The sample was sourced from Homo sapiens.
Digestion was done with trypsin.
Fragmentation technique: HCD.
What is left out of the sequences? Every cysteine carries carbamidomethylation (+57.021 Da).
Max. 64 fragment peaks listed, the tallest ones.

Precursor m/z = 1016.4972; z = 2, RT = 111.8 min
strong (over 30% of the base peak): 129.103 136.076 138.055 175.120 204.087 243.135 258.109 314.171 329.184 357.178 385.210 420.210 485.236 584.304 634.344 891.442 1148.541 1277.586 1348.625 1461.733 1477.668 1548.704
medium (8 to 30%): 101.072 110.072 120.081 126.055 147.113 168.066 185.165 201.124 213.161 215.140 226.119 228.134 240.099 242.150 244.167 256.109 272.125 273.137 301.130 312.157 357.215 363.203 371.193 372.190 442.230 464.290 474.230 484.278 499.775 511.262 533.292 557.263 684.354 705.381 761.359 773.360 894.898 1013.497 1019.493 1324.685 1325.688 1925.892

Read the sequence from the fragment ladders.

With a charge of 2+, the precursor at m/z 1016.4972 amounts to 2030.980 Da as a neutral molecule.

The y series goes from the C-terminus, and its starting value is water plus a proton (19.018):
y1 147.113: +128.095 = K
y 420.210: +273.097 = tentatively C(+57.02) + L/I, or S + W, order unknown
y 533.292: +113.082 = L/I
y 634.344: +101.052 = T
y 705.381: +71.037 = A
y 891.442: +186.061 = tentatively W, or A + D, or E + G, order unknown
y 1019.493: +128.051 = Q
y 1148.541: +129.048 = a gap consistent with E
y 1277.586: +129.045 = E
y 1348.625: +71.039 = A
y 1477.668: +129.043 = E
y 1548.704: +71.036 = A
Last y ion to MH+: 483.28 = a gap of unknown composition

Take a proton (1.007) as the start and read the b series from the N-terminus:
b2 243.135: +242.128 = tentatively E + L/I, or K + N, order unknown
b3 314.171: +71.036 = A
b4 385.210: +71.039 = A
b5 484.278: +99.068 = V
b7 684.354: +200.076 = tentatively A + E, order unknown

What the steps support is (242.128 Da)AAVAEAE(129.048 Da)Q(186.061 Da)ATL(273.097 Da)K; they leave the rest open. L is written for L/I.

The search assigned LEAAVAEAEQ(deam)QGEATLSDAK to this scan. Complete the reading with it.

The gap of 242.128 is LE, calculated 242.127.
The gap of 129.048 is Q(deam), calculated 129.043.
The gap of 186.061 is GE, calculated 186.064.
The gap of 273.097 is SDA, calculated 273.096.
Total: 2030.964 Da calculated, 2030.980 Da from the precursor.

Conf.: 95%
Fragment matches: 101.072 -> imm. Q, 129.103 -> y1-H2O, 147.113 -> y1, 201.124 -> y2-NH3, 215.140 -> a2, 242.150 -> internal AAV, 243.135 -> b2, 258.109 -> internal Q(deam)Q, 272.125 -> internal EAA, 314.171 -> b3, 357.215 -> a4, 371.193 -> internal EAAV, 385.210 -> b4, 420.210 -> y4, 484.278 -> b5, 533.292 -> y5, 634.344 -> y6, 684.354 -> b7, 705.381 -> y7, 891.442 -> y9, 1019.493 -> y10, 1148.541 -> y11, 1277.586 -> y12, 1348.625 -> y13, 1477.668 -> y14, 1548.704 -> y15